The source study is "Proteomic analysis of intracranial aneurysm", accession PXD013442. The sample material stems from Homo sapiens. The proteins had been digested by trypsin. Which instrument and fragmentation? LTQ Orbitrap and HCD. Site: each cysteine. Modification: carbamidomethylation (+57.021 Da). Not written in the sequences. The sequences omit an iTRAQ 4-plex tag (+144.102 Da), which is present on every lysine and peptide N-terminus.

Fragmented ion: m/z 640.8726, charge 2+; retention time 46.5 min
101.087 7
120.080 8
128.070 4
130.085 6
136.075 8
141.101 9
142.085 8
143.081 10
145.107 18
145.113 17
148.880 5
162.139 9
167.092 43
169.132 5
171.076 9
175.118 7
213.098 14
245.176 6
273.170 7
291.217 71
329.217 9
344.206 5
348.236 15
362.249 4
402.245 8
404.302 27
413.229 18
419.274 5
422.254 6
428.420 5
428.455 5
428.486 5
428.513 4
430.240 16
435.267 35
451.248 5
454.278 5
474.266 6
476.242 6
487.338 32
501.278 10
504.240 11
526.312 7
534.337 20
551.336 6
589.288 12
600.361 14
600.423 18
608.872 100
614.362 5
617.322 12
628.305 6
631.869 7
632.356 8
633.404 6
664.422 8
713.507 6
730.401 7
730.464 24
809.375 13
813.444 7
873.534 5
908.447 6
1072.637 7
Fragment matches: 291.217 y1, 404.302 y2, 551.336 y3, 664.422 y4, 273.170 b1, 344.206 b2, 504.240 b3, 617.322 b4, 730.401 b5, 487.338 y3-CH4SO, 600.423 y4-CH4SO, 713.507 y5-CH4SO, 873.534 y6-CH4SO, 813.444 b6-CH4SO, 245.176 a1, 476.242 a3, 608.872 precursor-CH4SO²⁺, 631.869 precursor-H2O²⁺, 632.356 precursor-NH3²⁺
Ranked matches:
#1 QACILM(ox)IK (0.99)
Chemical formula: C50[13C]6H101N13[15N]2O14S2
Backbone bonds with an ion: 7 of 7
Protein: Myosin-11 (MYH11, P35749)
Taxon: Homo sapiens
Measured neutral mass: 1279.731 Da